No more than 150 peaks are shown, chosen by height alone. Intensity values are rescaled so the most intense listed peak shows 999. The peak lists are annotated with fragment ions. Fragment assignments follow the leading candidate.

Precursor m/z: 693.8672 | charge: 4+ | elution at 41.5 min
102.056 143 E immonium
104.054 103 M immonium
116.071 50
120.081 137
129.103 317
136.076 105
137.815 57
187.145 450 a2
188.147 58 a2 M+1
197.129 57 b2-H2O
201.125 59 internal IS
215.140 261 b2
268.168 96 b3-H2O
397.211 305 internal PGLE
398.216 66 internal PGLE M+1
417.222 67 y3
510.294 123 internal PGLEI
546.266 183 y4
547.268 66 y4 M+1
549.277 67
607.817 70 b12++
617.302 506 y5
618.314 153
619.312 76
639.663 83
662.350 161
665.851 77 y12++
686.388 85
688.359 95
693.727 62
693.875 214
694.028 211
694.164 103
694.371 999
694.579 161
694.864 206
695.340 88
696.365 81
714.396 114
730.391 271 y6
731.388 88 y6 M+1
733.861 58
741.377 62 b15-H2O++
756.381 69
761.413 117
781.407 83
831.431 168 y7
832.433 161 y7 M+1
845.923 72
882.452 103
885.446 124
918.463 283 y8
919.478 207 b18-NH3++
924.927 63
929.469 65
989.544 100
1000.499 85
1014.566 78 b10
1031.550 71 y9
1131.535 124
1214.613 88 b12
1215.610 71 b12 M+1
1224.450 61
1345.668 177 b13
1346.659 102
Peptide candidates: {"TLADISKDLGEAMPGLEISTIAENQR": "90%"}
PTMs: none | Elemental formula: C117H198N32O43S | Calculated mass: 2771.4011 Da | Explained intensity: 48% | Bonds covered: 12 of 25 | Protein match: Pyridoxal 5'-phosphate synthase subunit PdxS (pdxS, A0A8S0XAI0) | Organism: Acididesulfobacillus acetoxydans

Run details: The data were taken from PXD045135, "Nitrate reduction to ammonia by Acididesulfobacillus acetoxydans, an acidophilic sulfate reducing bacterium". The sample was obtained from Acididesulfobacillus acetoxydans. Sample conditions: strain: DSM 29876; material: cells; medium: anoxic basal medium with glycerol and yeast extract; time: mid-exponential phase; treatment: nitrate as electron acceptor (20 mM nitrate). Digested with trypsin. How were the spectra acquired? On Orbitrap Exploris 480, using HCD.